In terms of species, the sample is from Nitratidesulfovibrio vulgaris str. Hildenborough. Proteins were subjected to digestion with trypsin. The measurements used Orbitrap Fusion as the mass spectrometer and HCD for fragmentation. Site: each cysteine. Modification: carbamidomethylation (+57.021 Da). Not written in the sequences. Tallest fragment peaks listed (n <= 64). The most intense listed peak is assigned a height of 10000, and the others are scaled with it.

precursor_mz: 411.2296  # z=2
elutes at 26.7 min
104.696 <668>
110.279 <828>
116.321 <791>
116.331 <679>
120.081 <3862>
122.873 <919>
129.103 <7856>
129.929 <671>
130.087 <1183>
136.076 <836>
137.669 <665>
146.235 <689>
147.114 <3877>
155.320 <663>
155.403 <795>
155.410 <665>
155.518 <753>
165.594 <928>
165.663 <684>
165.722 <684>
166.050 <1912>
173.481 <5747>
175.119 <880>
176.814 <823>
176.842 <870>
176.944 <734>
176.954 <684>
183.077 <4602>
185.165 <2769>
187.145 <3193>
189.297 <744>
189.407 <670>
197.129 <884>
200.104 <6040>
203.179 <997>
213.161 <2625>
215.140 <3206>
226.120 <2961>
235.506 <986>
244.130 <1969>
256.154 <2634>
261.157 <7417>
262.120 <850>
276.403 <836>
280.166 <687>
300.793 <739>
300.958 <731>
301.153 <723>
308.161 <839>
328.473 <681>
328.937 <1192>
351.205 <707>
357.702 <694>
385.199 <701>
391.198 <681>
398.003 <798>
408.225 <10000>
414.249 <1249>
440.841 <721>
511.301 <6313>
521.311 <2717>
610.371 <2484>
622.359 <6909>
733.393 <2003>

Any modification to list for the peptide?
Nope.

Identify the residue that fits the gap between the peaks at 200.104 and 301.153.
With a residue mass of 101.048, threonine (T) matches the gap of 101.049.

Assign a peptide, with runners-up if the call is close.
AQTIFNK (0.99)

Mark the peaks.
Imm-F (120.08), y1-H2O (129.10), y1-NH3 (130.09), y1 (147.11), b2-NH3 (183.08), TI-CO internal (187.15), TI-H2O internal (197.13), b2 (200.10), TI internal (215.14), y2-NH3 (244.13), y2 (261.16), FN internal (262.12), b3 (301.15), y3-NH3 (391.20), y3 (408.23), y4 (521.31), y5 (622.36), y6-NH3 (733.39)

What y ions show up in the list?
y1, y2, y3, y4 and y5.

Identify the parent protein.
sulfate adenylyltransferase (sat, Q72CI8), residues 319 to 325.